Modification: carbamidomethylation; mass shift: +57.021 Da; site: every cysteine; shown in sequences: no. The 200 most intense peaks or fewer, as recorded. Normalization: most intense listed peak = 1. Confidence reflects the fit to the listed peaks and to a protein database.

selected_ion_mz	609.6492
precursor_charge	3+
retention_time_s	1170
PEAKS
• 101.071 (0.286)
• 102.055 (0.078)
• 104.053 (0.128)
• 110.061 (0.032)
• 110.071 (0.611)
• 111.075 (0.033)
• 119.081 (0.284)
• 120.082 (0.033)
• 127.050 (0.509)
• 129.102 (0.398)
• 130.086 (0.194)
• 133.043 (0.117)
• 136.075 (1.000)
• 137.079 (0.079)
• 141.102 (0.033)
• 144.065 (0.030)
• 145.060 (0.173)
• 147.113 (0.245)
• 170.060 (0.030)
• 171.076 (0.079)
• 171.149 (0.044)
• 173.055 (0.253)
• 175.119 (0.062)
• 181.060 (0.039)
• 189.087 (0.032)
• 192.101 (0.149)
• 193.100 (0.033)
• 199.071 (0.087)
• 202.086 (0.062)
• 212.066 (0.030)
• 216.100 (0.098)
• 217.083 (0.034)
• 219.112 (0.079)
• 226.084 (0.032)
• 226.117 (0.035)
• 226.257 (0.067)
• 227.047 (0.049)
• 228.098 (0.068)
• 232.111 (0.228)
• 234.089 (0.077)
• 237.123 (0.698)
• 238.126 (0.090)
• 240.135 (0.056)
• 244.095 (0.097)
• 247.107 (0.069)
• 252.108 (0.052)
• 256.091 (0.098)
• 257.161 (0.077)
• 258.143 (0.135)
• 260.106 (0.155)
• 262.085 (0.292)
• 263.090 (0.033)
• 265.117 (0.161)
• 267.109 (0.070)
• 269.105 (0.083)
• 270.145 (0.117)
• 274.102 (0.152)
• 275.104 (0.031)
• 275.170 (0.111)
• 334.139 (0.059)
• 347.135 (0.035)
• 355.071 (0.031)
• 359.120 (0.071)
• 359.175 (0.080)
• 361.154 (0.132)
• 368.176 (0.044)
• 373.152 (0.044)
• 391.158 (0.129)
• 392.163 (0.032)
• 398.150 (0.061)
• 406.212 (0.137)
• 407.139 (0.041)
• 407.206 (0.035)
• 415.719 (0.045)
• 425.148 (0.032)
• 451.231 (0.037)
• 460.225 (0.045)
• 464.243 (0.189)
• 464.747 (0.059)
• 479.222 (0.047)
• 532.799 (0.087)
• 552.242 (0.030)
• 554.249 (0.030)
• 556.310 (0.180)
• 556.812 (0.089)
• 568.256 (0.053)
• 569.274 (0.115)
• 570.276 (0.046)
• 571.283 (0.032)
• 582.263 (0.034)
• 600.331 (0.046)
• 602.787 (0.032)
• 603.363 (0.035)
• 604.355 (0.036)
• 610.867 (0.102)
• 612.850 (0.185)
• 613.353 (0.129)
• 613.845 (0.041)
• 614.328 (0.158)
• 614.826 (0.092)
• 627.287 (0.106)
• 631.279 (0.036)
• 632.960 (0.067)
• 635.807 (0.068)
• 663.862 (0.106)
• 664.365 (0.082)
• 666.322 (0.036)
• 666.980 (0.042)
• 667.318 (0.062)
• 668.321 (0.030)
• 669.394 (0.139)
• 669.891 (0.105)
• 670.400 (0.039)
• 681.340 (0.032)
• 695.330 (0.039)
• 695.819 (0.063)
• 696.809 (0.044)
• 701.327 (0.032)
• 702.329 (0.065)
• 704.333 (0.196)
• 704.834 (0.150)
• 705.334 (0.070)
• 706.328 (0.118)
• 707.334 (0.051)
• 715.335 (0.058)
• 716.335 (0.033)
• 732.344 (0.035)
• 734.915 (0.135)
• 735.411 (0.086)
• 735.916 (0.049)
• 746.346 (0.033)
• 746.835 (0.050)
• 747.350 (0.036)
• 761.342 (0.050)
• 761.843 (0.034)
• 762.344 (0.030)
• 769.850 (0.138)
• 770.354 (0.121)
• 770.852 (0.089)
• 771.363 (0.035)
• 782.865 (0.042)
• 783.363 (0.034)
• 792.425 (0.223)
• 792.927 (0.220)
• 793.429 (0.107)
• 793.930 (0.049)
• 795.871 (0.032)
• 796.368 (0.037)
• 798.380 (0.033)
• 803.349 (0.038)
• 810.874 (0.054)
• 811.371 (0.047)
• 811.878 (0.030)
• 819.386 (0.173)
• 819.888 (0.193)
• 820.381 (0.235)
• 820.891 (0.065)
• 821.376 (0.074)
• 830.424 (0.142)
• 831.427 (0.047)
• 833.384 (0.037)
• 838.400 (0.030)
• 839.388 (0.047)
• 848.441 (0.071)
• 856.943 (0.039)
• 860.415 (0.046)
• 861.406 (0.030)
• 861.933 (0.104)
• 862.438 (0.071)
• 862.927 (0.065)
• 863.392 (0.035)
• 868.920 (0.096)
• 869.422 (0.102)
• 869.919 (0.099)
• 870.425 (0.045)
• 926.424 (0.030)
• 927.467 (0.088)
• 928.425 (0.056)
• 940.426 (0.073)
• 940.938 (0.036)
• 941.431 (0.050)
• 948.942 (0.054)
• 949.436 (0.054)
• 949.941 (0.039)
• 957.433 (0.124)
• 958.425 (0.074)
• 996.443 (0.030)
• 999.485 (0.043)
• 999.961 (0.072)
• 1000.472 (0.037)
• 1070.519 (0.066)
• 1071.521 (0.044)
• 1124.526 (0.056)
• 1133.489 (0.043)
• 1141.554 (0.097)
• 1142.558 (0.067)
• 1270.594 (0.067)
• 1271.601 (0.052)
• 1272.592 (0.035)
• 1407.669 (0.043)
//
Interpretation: NEDMLITGGRHPFLAR (90%)
PTMs: none; Molecular formula: C79H127N25O23S; Error: +0.0 ppm; Residues the ladder does not order: T7-H11, P12-A15
Labelled peaks:
y1: 175.119
y5: 603.363
y10++: 556.310
y11++: 612.850
y12++: 669.394
y13++: 734.915
y14++: 792.425
y15++: 856.943
b2: 244.095
b3: 359.120
y15-NH3++: 848.441
b2-H2O: 226.084
a2: 216.100
Imm-E: 102.055
Imm-M: 104.053
Imm-H: 110.071
Imm-F: 120.082
Imm-H iso1: 111.075
y10++ iso1: 556.812
y11++ iso1: 613.353
y12++ iso1: 669.891
y13++ iso1: 735.411
y13++ iso2: 735.916
y14++ iso1: 792.927
y14++ iso2: 793.429
y14++ iso3: 793.930

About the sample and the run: Digestion enzyme: trypsin. The measurements were made on Orbitrap Exploris 480.